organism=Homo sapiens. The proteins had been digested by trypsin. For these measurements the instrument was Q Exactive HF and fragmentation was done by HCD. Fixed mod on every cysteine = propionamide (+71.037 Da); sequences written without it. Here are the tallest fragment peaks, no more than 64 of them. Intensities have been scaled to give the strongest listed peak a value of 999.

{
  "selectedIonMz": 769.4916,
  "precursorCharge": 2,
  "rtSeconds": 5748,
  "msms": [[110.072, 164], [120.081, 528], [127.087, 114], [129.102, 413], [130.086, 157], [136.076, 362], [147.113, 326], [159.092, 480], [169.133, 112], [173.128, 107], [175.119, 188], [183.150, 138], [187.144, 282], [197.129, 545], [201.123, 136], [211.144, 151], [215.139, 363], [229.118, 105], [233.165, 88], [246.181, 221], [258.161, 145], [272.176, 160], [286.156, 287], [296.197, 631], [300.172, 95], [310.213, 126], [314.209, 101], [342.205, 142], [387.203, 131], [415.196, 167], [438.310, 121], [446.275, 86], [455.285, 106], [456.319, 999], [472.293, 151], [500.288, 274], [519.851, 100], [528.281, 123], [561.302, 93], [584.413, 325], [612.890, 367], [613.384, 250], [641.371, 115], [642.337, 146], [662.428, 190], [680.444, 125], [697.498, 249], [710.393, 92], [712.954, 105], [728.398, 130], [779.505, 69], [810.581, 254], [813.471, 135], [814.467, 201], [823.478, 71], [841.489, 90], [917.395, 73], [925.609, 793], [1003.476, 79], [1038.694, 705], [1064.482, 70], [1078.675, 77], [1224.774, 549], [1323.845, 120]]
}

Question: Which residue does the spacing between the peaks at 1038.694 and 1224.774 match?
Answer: Peak-to-peak difference 186.080; matches tryptophan (W), residue mass 186.079.

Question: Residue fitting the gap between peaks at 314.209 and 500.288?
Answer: Subtraction gives 186.079, which matches the residue mass of tryptophan (W) (186.079).

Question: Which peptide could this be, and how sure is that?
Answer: ITVWLDLLKPIVK, very strong, 99%

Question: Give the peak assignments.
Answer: 456.319 = y4 | 925.609 = y8 | 1038.694 = y9 | 296.197 = b3-H2O | 1224.774 = y10 | 197.129 = b2-H2O | 159.092 = immonium W | 129.102 = y1-H2O | 612.890 = y10++ | 215.139 = b2 | 147.113 = y1 | 584.413 = y5 | 286.156 = internal-VW | 187.144 = a2 | 500.288 = b4 | 810.581 = y7 | 697.498 = y6 | 246.181 = y2 | 662.428 = y11++ | 415.196 = internal-WLD | 272.176 = internal-WL-CO | 130.086 = y1-NH3 | 211.144 = internal-PI | 472.293 = a4 | 258.161 = internal-VW-CO | 342.205 = internal-LDL | 183.150 = internal-PI-CO | 201.123 = internal-TV | 387.203 = internal-TVW | 728.398 = b6 | 310.213 = internal-PIV | 528.281 = internal-WLDL | 438.310 = y4-H2O | 1323.845 = y11 | 173.128 = internal-TV-CO | 455.285 = internal-LDLL | 229.118 = internal-LD | 712.954 = y12++ | 314.209 = b3 | 519.851 = y9++ | 300.172 = internal-WL | 710.393 = b6-H2O | 841.489 = b7 | 823.478 = b7-H2O

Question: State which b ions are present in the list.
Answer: b2, b3, b4, b6 and b7.

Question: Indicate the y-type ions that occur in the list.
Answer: y1, y2, y4, y5, y6, y7, y8, y9, y10, y11 and y12.

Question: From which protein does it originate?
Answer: FERM, ARHGEF and pleckstrin domain-containing protein 1 (FARP1, Q9Y4F1), residues 91 to 103.